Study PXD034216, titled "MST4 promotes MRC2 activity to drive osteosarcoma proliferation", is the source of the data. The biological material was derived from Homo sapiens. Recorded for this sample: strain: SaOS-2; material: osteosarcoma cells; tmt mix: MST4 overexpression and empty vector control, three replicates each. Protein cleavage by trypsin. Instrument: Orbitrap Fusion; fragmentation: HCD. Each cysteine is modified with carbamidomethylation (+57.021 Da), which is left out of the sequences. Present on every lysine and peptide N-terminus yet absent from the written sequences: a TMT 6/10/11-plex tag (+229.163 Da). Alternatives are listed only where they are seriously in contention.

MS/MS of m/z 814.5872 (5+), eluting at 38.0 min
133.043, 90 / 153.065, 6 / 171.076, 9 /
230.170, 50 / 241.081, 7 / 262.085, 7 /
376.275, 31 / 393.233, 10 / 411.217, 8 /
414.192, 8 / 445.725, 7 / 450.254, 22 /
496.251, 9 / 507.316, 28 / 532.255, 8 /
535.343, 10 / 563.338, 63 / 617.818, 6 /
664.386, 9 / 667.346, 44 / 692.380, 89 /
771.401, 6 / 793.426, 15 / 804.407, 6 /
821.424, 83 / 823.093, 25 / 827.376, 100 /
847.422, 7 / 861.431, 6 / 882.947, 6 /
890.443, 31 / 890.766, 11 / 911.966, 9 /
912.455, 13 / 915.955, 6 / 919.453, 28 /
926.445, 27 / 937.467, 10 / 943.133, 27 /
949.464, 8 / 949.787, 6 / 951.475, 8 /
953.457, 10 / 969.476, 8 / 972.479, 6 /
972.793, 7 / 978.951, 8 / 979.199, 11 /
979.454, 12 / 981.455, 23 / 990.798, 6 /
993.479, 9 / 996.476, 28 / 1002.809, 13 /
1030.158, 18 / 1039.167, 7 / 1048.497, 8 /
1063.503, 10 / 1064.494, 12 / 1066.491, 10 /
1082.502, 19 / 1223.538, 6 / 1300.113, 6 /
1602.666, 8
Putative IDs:
- YGLEECTCASSDGKDDKELCHVCCMK [99%]
Formula: C156[13C]16H278N40[15N]4O56S6; Precursor mass error: -0.1 ppm; Share of listed intensity explained: 83%; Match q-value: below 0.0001; From protein: Disintegrin and metalloproteinase domain-containing protein 10 (ADAM10, O14672); Residues: 575-600; Species: Homo sapiens; Residues whose order the peaks leave open: G13-D15, K17-L19
Ion assignments: 827.376: y4, 133.043: C(cam) immonium, 692.380: b4, 821.424: b5, 563.338: b3, 230.170: intact tag, 667.346: y3, 890.443: y16^3, 376.275: y1, 919.453: y17^3, 507.316: y2, 996.476: y19^3, 943.133: y18^3, 926.445: y5, 823.093: y14^3, 981.455: b6, 450.254: b2, 1082.502: b7, 1030.158: y20^3, 793.426: a5, 1002.809: b20^3, 1064.494: b7-H2O, 953.457: a6, 393.233: b1, 535.343: a3, 1066.491: b15^2, 1063.503: y6, 911.966: y10^2, 664.386: a4, 414.192: y4^2, 1602.666: b12, 1048.497: b21^3, 969.476: y11^2, 949.464: b19^3, 532.255: y6^2, 262.085: internal-CT, 1223.538: y7, 861.431: y15^3